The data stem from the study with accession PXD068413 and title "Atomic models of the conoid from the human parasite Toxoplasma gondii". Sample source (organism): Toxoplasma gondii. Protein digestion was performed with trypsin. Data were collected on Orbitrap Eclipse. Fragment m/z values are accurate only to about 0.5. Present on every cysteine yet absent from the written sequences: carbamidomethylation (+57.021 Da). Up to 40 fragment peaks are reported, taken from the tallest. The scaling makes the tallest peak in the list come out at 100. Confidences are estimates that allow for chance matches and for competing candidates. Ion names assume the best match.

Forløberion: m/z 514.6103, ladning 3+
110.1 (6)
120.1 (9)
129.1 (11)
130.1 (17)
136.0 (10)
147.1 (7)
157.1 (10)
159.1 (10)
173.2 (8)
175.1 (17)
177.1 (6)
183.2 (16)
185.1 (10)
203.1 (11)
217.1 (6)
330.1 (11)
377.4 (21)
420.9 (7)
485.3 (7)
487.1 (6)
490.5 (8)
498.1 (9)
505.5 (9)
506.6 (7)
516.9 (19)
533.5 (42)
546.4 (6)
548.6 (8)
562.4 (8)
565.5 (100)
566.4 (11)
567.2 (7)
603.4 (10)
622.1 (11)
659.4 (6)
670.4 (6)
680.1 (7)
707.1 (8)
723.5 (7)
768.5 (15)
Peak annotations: 175.1 = y1+, 603.4 = y5+, 516.9 = y9++, 565.5 = y10++, 622.1 = y11++, 670.4 = y12++, 203.1 = b2+, 157.1 = y1-H2O+, 185.1 = b2-H2O+, 120.1 = Imm-F
Top hit: TTPLPPM(+15.99)GKPFPSR
Confidence: 0.99
PTMs: oxidation on M7 | Molecular formula: C70H112N18O19S | Matched intensity: 40% | Cleavages seen: 6 of 13 | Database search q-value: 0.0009 | Protein: Uncharacterized protein (TGME49_293540, A0A125YQW3) | Position in protein: 444-457 | Species: Toxoplasma gondii